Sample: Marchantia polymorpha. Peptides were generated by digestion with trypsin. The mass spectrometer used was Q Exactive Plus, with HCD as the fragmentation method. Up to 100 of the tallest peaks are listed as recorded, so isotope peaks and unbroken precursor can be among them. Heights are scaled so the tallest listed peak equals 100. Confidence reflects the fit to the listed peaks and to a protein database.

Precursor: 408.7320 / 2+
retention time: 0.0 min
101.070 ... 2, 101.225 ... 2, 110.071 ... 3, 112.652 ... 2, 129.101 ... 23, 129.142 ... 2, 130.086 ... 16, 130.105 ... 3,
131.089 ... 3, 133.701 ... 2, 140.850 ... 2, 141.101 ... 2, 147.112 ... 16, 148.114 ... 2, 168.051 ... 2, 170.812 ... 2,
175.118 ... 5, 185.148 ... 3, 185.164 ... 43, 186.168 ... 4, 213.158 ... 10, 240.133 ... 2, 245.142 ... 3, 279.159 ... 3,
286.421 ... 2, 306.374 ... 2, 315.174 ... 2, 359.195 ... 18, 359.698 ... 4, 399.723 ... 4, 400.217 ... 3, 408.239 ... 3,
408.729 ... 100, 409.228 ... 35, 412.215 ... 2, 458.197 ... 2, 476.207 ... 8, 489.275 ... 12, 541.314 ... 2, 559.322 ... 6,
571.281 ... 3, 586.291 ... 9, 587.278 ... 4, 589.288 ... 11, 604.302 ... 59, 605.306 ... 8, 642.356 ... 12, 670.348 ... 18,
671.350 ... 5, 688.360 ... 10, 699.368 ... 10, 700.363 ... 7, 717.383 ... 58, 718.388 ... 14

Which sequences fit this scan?
VLDRGEK
P(correct): 0.95

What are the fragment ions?
147.112  y1
489.275  y4
245.142  y4++
604.302  y5
717.383  y6
359.195  y6++
213.158  b2
670.348  b6
129.101  y1-H2O
130.086  y1-NH3
586.291  y5-H2O
587.278  y5-NH3
699.368  y6-H2O
700.363  y6-NH3
185.164  a2
642.356  a6
399.723  precursor-H2O++
400.217  precursor-NH3++
408.729  precursor++
458.197  internal-DRGE
130.105  y1-H2O 13C
131.089  y1-NH3 13C
148.114  y1 13C
186.168  a2 13C
359.698  y6++ 13C
409.228  precursor++ 13C
605.306  y5 13C
671.350  b6 13C
718.388  y6 13C

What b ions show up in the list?
b2 and b6.

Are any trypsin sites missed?
1 left uncut: after R4.

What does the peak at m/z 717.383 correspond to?
The signal at m/z 717.383 corresponds to y6, namely the last 6 residues (LDRGEK), charge 1+.

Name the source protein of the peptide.
Uncharacterized protein (AXG93_1504s1120, A0A176VPR8), residues 301 to 307 (shared; other genes: 1).